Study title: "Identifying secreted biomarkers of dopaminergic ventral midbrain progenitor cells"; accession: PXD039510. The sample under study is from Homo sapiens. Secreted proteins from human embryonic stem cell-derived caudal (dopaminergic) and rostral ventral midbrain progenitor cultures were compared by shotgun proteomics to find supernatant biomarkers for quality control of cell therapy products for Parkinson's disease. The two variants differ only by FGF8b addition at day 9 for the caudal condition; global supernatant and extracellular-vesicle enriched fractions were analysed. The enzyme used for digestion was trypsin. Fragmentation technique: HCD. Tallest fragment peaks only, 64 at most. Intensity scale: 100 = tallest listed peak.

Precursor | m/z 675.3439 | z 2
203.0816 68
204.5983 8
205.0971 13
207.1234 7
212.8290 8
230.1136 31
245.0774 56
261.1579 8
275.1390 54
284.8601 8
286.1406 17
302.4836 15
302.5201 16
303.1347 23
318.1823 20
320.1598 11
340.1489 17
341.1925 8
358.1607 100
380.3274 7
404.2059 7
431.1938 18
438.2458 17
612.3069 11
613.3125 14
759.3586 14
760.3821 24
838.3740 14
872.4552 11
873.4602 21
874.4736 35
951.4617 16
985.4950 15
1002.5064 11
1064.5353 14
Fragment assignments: 261.1579: y2, 838.3740: y6, 951.4617: y7, 1064.5353: y8, 286.1406: b3
Best candidate: DGIILC(cys)ELINK (35%)
Observed mass: 1348.673 Da